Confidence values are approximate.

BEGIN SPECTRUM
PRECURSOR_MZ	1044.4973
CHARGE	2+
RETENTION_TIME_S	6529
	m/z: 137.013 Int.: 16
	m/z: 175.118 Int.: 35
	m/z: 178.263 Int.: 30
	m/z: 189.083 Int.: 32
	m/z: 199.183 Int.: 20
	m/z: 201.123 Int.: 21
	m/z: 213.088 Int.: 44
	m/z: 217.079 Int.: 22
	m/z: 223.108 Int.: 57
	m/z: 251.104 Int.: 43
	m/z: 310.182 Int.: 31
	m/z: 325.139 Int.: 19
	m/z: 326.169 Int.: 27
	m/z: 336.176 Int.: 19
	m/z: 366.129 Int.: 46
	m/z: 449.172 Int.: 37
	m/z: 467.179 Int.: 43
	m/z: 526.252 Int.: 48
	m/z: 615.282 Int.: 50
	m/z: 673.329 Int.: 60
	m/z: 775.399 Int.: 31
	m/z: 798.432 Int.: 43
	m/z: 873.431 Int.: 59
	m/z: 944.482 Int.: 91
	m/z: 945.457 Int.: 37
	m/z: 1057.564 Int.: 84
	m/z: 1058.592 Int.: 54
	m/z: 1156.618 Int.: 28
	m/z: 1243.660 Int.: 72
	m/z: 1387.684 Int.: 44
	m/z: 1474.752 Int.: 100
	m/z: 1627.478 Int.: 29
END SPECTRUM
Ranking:
* SYDTFSGSSVIASIFSEYK: 99%
Calculated monoisotopic mass: 2086.9735 Da; Mass error: +3.1 ppm; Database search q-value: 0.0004; Measured neutral mass: 2086.980 Da; Residues whose order the peaks leave open: S1-Y2, G7-S8, S13-I14, S16-K19
Matched peaks:
201.123,internal-SI
223.108,a(2)
251.104,b(2)
366.129,b(3)
449.172,b(4)-H2O
467.179,b(4)
526.252,y(4)
673.329,y(5)
873.431,y(7)
944.482,y(8)
1057.564,y(9)
1156.618,y(10)
1243.660,y(11)
1387.684,y(13)
1474.752,y(14)

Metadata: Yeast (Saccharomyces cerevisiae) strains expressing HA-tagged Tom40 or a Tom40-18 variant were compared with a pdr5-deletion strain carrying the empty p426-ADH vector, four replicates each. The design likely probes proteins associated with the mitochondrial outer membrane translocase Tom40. The sample: organism: Saccharomyces cerevisiae. The sample was digested using trypsin. The experiment used HCD for fragmentation.